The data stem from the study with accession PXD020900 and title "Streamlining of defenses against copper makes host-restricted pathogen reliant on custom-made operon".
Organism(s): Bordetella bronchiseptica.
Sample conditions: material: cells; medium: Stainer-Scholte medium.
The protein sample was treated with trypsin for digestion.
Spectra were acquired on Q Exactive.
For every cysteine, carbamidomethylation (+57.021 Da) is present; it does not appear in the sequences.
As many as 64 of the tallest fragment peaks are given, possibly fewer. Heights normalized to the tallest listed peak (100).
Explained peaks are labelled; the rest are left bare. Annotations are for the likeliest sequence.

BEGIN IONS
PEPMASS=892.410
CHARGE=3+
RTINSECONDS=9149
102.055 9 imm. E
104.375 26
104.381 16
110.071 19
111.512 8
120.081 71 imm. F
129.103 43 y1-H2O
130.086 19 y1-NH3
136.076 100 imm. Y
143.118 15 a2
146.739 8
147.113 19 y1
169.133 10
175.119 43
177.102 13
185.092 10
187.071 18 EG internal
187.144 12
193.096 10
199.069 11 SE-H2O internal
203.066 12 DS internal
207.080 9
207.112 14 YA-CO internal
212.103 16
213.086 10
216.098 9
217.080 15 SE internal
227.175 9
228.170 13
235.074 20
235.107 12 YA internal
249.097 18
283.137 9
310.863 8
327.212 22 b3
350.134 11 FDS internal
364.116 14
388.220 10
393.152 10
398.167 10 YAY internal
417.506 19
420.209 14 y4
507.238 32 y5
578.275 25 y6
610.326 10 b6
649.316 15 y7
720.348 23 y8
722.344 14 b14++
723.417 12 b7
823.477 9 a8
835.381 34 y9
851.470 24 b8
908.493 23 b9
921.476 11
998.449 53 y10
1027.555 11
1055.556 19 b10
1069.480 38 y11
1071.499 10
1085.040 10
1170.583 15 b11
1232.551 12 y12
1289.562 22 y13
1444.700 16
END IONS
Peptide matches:
1. VARPEGLQGFDSEGYAYDAAASSADK - 0.99
Formula: C115H171N31O43
Intensity explained: 66%
Bond coverage: 18 of 25
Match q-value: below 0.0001
Source protein: UPF0246 protein BB3890 (BB3890, Q7WCP1)
Order not shown by the fragments: V1-R3, P4-G6, S12-E13, S23-D25